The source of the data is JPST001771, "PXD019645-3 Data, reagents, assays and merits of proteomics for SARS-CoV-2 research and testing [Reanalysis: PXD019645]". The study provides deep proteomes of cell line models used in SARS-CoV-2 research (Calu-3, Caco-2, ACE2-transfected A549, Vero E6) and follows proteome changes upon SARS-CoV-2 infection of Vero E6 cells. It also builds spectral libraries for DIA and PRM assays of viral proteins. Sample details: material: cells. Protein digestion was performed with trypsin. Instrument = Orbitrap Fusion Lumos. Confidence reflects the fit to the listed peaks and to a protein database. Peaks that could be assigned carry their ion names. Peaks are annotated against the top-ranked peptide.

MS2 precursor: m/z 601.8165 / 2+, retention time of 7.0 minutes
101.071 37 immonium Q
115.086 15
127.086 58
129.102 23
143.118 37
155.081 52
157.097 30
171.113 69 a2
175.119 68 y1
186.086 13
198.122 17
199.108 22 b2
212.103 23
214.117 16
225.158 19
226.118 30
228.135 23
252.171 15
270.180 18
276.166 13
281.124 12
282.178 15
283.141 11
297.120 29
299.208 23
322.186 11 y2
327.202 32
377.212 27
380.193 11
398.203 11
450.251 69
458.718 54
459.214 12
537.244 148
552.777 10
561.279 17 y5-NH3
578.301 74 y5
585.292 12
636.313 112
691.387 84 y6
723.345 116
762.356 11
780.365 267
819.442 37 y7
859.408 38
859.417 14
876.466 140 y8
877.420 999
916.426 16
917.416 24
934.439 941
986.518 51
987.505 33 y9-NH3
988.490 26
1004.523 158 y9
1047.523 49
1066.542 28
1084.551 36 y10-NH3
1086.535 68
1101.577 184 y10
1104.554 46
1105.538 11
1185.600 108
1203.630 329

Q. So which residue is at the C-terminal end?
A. It is arginine (R).

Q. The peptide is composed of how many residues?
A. Peptide length = 11 residues.

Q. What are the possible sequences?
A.
  TPQGQLQGAFR (0.99)

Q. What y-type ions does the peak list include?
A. y1, y2, y5, y6, y7, y8, y9 and y10.

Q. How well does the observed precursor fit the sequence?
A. Calculated m/z 601.8175 implies an error of -1.6 ppm.

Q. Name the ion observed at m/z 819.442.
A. mz=819.442; ion=y7; description=the last 7 residues (QLQGAFR), charge 1+